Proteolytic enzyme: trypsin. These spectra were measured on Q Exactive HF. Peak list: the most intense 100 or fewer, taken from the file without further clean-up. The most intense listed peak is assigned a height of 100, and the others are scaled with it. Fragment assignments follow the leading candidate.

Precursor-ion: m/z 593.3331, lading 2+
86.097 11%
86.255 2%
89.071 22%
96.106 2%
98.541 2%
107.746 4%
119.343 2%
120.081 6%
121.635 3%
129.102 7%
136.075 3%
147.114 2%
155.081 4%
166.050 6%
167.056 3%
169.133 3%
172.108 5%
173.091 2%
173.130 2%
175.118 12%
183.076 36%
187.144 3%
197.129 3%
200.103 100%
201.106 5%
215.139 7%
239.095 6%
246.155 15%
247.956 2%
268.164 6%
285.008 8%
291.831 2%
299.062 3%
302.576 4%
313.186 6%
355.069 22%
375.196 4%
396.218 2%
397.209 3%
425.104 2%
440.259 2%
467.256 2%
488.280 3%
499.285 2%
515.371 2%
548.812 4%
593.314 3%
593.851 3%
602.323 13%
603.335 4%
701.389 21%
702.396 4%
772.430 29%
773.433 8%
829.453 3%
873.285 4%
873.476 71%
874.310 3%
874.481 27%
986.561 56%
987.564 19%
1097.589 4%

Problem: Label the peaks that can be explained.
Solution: y1+ +R at 175.12 | y2+ +A at 246.16 | y3+ +E at 375.20 | y4+ +L at 488.28 | y5+ +N at 602.32 | y6+ +V at 701.39 | y7+ +A at 772.43 | y8+ +T at 873.48 | y9+ +I at 986.56 | b2+ +AQ at 200.10 | b3+ +I at 313.19 | y10-NH3+ at 1097.59 | y10-H2O++ at 548.81 | b2-NH3+ at 183.08 | b4-NH3+ at 397.21 | b5-H2O+ at 467.26 | a2+ at 172.11 | internal TA-H2O at 155.08 | internal TA at 173.09 | internal IT-CO at 187.14 | internal IT-H2O at 197.13 | internal IT at 215.14 | imm L/I at 86.10 | b2+ iso1 at 201.11 | y6+ iso1 at 702.40 | y7+ iso1 at 773.43 | y8+ iso1 at 874.48 | y9+ iso1 at 987.56

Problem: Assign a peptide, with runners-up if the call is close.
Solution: AQITAVNLEAR (firm)

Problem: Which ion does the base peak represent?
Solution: The ion b2+ accounts for m/z 200.103: the first 2 residues (AQ), charge 1+.

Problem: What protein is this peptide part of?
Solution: Alpha-mannosidase (ASPBRDRAFT_115517, A0A1L9UVH3), residues 198 to 208.